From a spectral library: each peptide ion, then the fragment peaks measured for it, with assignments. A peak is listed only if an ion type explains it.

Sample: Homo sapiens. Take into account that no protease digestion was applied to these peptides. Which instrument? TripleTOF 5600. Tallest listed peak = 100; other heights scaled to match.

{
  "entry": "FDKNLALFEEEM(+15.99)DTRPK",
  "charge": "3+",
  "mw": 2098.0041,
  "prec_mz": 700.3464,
  "mzs": [120.082, 129.104, 244.166, 501.318, 616.346, 672.330, 689.364, 763.383, 802.445, 854.899, 892.428, 949.498, 957.471, 1003.448, 1021.453, 1132.494, 1150.506, 1233.581, 1297.572, 1410.672, 1481.701, 1708.818, 1855.888],
  "intensities": [80, 47, 32, 100, 37, 30, 26, 47, 43, 47, 35, 29, 31, 21, 27, 32, 37, 32, 25, 48, 36, 38, 28],
  "label": ["F immonium", "y1-H2O", "y2", "y4", "y5", "b6-NH3", "b6", "y6", "b7", "y14(2+)", "y7", "b8", "y8-CH4SO", "y8-H2O", "y8", "y9-H2O", "y9", "y10-CH4SO", "y10", "y11", "y12", "y14", "b15"]
}
ID confidence: 0.99

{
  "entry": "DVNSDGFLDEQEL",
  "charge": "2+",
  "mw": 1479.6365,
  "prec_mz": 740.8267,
  "mzs": [120.083, 187.106, 215.103, 243.133, 317.109, 329.147, 371.193, 615.266, 633.260, 718.261, 735.299, 848.369, 950.441, 1092.434, 1349.575],
  "intensities": [16, 65, 34, 100, 12, 27, 33, 20, 16, 18, 27, 20, 10, 17, 13],
  "label": ["F immonium", "a2", "b2", "y2-H2O", "internal NSD", "b3", "y3-H2O", "y5-H2O", "y5", "b7-NH3", "b7", "b8", "y8", "b10", "b12"]
}
ID confidence: 0.99

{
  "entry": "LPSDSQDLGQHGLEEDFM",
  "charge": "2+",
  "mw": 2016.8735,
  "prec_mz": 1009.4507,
  "mzs": [110.072, 300.115, 387.152, 413.199, 630.235, 725.303, 743.324, 861.378, 959.394, 977.408, 1041.484, 1162.490, 1235.553, 1348.634, 1477.680, 1606.735, 1607.749, 1721.759, 1904.770],
  "intensities": [39, 100, 56, 34, 98, 33, 68, 48, 38, 50, 39, 53, 63, 35, 45, 49, 78, 93, 41],
  "label": ["H immonium", "internal PSD", "internal PSDS", "b4", "internal PSDSQD", "b7-H2O", "b7", "b16(2+)", "y8-H2O", "y8", "b10", "y10", "b12", "b13", "b14", "b15", "b15 isotope", "b16", "y17"]
}
ID confidence: 0.99